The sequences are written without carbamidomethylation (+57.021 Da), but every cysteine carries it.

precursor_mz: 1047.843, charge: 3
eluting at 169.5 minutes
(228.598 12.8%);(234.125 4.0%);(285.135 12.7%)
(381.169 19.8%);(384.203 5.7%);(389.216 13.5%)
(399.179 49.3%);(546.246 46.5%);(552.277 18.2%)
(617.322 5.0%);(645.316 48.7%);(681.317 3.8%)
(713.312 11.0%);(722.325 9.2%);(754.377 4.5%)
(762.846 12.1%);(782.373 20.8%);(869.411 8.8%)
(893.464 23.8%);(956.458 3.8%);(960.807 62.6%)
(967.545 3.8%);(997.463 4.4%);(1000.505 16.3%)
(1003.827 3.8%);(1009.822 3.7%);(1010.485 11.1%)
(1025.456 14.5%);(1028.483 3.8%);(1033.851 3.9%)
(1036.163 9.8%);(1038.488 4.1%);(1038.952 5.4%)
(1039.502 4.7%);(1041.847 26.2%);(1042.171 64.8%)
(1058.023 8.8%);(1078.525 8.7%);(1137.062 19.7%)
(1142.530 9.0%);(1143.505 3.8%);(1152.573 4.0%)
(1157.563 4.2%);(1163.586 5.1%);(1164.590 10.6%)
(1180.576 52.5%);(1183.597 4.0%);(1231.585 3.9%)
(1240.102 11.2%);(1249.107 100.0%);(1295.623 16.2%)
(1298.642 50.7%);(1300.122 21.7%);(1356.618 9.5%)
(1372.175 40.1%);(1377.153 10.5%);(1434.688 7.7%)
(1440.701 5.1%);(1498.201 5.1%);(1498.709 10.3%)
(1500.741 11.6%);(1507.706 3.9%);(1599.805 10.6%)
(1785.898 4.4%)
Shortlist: {"NFHFVHSSADVDSVVSGTLRSAFEYGGQK": "99%"}
Mods: none | Chemical formula: C139H205N39O45 | Matched intensity: 85% | Backbone bonds with an ion: 19 of 28 | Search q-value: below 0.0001 | Taxon: Mus musculus | Neutral mass: 3140.507 Da | Residues the ladder does not order: S8-A9, V11-D12, S16-R20, S21-A22, G26-Q28
Fragment matches: 234.125 = a2, 285.135 = FH internal, 381.169 = b3-H2O, 384.203 = HFV internal, 389.216 = y4, 399.179 = b3, 546.246 = b4, 552.277 = y5, 617.322 = a5, 645.316 = b5, 681.317 = y6, 713.312 = b13-H2O 2+, 722.325 = b13 2+, 754.377 = a6, 762.846 = b14-H2O 2+, 782.373 = b6, 869.411 = b7, 893.464 = y17 2+, 960.807 = y27 3+, 1000.505 = y19 2+, 1009.822 = y28 3+, 1041.847 = p-H2O 3+, 1042.171 = p-NH3 3+, 1058.023 = y20 2+, 1078.525 = b20 2+, 1137.062 = y22 2+, 1157.563 = b22 2+, 1180.576 = y23 2+, 1240.102 = y24-H2O 2+, 1249.107 = y24 2+, 1295.623 = b24 2+, 1298.642 = y25 2+, 1356.618 = b12, 1372.175 = y26 2+, 1377.153 = b25 2+, 1440.701 = y27 2+, 1498.201 = b28 2+, 1498.709 = b28 2+ iso1, 1500.741 = y14, 1599.805 = y15, 1785.898 = y17

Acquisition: Source organism: Mus musculus. Protease used: trypsin. Instrument used: Q Exactive. Fragmentation used: HCD.